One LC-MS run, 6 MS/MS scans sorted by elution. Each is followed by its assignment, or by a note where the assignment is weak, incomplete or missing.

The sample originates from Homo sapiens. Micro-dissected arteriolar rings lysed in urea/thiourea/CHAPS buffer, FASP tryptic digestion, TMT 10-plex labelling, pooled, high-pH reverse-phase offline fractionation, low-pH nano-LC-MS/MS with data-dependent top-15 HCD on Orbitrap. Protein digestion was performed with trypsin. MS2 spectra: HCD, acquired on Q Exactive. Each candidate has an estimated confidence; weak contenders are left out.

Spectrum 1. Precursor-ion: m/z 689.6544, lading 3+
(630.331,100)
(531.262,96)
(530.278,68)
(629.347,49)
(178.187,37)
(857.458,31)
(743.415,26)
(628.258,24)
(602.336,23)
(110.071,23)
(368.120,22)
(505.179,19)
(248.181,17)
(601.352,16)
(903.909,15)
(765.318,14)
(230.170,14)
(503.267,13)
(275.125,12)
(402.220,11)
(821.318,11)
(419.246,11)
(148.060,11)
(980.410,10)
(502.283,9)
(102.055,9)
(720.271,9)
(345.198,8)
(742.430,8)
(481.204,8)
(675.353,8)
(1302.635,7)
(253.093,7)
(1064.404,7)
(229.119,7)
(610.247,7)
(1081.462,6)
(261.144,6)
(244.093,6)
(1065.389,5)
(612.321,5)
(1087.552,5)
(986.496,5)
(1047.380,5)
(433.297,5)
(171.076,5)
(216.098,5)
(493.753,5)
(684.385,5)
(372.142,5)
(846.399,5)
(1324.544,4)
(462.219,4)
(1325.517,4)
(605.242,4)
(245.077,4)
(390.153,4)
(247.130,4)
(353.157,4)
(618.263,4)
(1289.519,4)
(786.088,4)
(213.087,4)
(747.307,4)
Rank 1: (+229.16)-DGQVIN(+0.98)ETSQHHDDLE (tentative, 55%) or (+229.16)-DGQ(+0.98)VINETSQHHDDLE (tentative, 45%)
Ion assignments, assuming the first:
b3: 530.28
b4: 629.35
b6: 857.46
y5: 628.26
H immonium: 110.07
internal HDD: 368.12
internal HHDD: 505.18
a4: 601.35
b14(2+): 903.91
y6: 765.32
cleaved tag: 230.17
b2: 402.22
y1: 148.06
y8: 980.41
a3: 502.28
E immonium: 102.06
b1: 345.20
b5: 742.43
internal HDDL: 481.20
b10: 1302.64
y5-H2O: 610.25
y9: 1081.46
y2: 261.14
b4-NH3: 612.32
b8: 1087.55
b7: 986.50
b13(2+): 846.40
y11: 1325.52
internal HHD: 390.15
internal SQH: 353.16
y6-H2O: 747.31

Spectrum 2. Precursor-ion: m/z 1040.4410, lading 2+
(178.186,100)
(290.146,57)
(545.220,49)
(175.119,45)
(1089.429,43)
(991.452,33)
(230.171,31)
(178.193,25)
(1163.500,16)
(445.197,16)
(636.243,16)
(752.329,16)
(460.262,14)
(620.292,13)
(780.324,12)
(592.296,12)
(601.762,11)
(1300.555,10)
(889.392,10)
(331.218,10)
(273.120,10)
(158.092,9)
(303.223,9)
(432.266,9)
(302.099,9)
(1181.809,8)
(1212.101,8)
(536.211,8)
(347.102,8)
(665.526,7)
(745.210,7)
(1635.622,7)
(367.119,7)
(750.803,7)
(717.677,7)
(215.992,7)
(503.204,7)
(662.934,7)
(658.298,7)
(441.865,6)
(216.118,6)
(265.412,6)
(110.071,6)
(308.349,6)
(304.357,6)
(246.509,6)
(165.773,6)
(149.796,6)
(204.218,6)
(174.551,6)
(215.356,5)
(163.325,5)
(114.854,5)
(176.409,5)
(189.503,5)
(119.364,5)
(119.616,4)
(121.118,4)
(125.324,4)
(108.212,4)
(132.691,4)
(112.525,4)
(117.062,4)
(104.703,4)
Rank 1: (+229.16)-TEC(+57.02)C(+57.02)HGDLLEC(+57.02)ADDR (firm, 99%)
Ion assignments:
y2: 290.15
b7(2+): 545.22
y1: 175.12
b7: 1089.43
y8: 991.45
cleaved tag: 230.17
y10: 1163.50
y5: 636.24
a4: 752.33
b2: 460.26
b3: 620.29
b4: 780.32
a3: 592.30
b8(2+): 601.76
y11: 1300.56
b1: 331.22
y2-NH3: 273.12
y1-NH3: 158.09
a1: 303.22
a2: 432.27
internal ADD: 302.10
b7-H2O(2+): 536.21
internal C(+57.02)AD: 347.10
b9(2+): 658.30
H immonium: 110.07

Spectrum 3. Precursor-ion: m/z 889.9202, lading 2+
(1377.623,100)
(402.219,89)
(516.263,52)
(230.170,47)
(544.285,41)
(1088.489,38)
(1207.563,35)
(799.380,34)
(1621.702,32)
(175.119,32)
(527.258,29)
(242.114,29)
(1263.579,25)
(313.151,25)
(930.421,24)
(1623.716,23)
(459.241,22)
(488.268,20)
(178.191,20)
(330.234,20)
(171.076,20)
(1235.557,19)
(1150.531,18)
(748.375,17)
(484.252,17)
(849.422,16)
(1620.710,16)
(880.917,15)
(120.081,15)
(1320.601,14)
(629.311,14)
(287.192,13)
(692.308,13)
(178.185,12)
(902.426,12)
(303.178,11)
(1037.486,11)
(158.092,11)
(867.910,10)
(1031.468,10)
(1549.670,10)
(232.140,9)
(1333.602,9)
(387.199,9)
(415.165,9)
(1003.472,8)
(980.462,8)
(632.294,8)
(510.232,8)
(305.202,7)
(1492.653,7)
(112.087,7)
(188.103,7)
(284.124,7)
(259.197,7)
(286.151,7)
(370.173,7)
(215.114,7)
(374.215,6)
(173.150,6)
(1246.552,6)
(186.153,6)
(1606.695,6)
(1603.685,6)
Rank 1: (+229.16)-GDGGP(+15.99)P(+15.99)GMTGFP(+15.99)GAAGR (fair, 75%)
Ion assignments:
y15: 1377.62
b2: 402.22
b4: 516.26
cleaved tag: 230.17
y6: 544.29
b10: 1088.49
a11: 1207.56
b7: 799.38
y1: 175.12
y6-NH3: 527.26
internal P(+15.99)GA: 242.11
y13: 1263.58
internal P(+15.99)GAA: 313.15
b8: 930.42
b3: 459.24
a4: 488.27
internal GP(+15.99): 171.08
b11: 1235.56
y12: 1150.53
y8: 748.38
y9: 849.42
precursor-H2O(2+): 880.92
F immonium: 120.08
y14: 1320.60
b5: 629.31
b1: 287.19
a8: 902.43
y3: 303.18
y11: 1037.49
y1-NH3: 158.09
b9: 1031.47
y2: 232.14
internal P(+15.99)P(+15.99)GM: 415.17
a9: 1003.47
y10: 980.46
y13(2+): 632.29
y16: 1492.65
R-NH3 immonium: 112.09
internal GP(+15.99)P(+15.99): 284.12
a1: 259.20
y3-NH3: 286.15
internal P(+15.99)GAAG: 370.17
y2-NH3: 215.11
y4: 374.22
y13-NH3: 1246.55

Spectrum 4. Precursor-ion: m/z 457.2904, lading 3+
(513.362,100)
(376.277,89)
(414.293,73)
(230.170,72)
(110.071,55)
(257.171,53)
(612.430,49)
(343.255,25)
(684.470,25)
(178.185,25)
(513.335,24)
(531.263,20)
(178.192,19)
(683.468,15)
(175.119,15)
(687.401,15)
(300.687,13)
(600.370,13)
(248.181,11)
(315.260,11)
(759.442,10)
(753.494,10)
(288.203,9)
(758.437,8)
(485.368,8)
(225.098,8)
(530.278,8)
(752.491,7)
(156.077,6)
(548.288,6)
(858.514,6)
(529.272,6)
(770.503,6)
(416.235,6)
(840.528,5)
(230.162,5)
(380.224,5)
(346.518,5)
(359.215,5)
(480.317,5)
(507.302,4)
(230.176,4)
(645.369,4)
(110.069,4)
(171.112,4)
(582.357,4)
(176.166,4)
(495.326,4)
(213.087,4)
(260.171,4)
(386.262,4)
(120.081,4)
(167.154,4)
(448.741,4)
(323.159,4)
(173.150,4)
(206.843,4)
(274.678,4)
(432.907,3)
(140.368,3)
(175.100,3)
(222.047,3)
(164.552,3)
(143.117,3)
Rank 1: (+229.16)-LAVVASSHK(+229.16) (firm, 99%)
Ion assignments:
b3: 513.36
y1: 376.28
b2: 414.29
cleaved tag: 230.17
H immonium: 110.07
y2(2+): 257.17
b4: 612.43
b1: 343.26
y2: 513.34
b5: 683.47
y4: 687.40
y3(2+): 300.69
y3: 600.37
a1: 315.26
y5: 758.44
a3: 485.37
internal SH: 225.10
b6-H2O: 752.49
b6: 770.50
internal AV: 171.11
y3-H2O: 582.36
y2-H2O: 495.33
internal AV-CO: 143.12

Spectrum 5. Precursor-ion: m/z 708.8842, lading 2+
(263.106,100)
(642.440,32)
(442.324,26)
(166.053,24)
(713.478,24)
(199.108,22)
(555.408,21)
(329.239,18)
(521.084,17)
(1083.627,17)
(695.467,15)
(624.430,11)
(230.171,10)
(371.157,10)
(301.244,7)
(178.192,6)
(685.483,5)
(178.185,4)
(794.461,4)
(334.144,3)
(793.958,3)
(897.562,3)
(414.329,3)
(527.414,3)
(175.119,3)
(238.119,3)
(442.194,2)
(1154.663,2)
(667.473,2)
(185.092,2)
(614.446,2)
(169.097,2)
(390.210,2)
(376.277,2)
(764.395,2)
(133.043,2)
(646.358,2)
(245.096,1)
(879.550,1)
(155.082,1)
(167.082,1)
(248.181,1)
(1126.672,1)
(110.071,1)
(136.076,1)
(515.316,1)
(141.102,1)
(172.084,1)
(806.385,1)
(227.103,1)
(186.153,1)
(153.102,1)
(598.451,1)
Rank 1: (+229.16)-VIISAPSADAPM(+15.99) (good, 95%) or (+229.16)-VIISAPSADAP(+15.99)M (speculative, 5%)
Ion assignments, assuming the first:
y2: 263.11
b4: 642.44
b2: 442.32
y1: 166.05
b5: 713.48
y2-CH4SO: 199.11
b3: 555.41
b1: 329.24
b9: 1083.63
b5-H2O: 695.47
b4-H2O: 624.43
cleaved tag: 230.17
internal PSAD: 371.16
a1: 301.24
a5: 685.48
y3: 334.14
b7: 897.56
a2: 414.33
a3: 527.41
internal PSADA: 442.19
b10: 1154.66
internal PS: 185.09
a4: 614.45
internal AP: 169.10
y2-H2O: 245.10
b7-H2O: 879.55
internal PS-H2O: 167.08
a10: 1126.67
internal AP-CO: 141.10

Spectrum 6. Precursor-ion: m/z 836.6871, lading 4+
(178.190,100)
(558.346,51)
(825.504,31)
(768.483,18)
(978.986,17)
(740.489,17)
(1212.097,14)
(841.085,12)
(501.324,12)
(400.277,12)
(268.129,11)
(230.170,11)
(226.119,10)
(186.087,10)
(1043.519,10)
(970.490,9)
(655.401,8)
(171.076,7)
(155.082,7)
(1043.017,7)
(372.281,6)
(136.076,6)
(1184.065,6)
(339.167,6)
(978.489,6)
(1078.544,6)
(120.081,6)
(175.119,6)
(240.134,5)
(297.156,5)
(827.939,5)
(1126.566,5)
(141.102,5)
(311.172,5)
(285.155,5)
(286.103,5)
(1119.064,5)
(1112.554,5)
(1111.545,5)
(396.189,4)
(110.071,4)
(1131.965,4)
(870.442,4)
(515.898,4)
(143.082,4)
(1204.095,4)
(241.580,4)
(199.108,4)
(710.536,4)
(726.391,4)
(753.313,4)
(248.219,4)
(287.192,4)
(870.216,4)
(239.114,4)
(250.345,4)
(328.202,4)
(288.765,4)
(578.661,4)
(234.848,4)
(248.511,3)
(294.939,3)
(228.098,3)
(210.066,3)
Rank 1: (+229.16)-GLTGPIGPP(+15.99)GP(+15.99)AGAP(+15.99)GDK(+229.16)GESGPSGPAGPTGAR (speculative, 25%) or (+229.16)-GLTGPIGP(+15.99)P(+15.99)GPAGAP(+15.99)GDK(+229.16)GESGPSGPAGPTGAR (speculative, 10%)
Ion assignments, assuming the first:
b4: 558.35
b7: 825.50
b6: 768.48
a6: 740.49
b3: 501.32
b2: 400.28
internal GPP(+15.99): 268.13
cleaved tag: 230.17
internal GPA: 226.12
y19(2+): 970.49
b5: 655.40
a2: 372.28
internal PSGP: 339.17
y1: 175.12
y16(2+): 827.94
y23(2+): 1126.57
internal P(+15.99)GD: 286.10
y13 13C: 1112.55
y13: 1111.55
y10: 870.44
y8: 726.39
b1: 287.19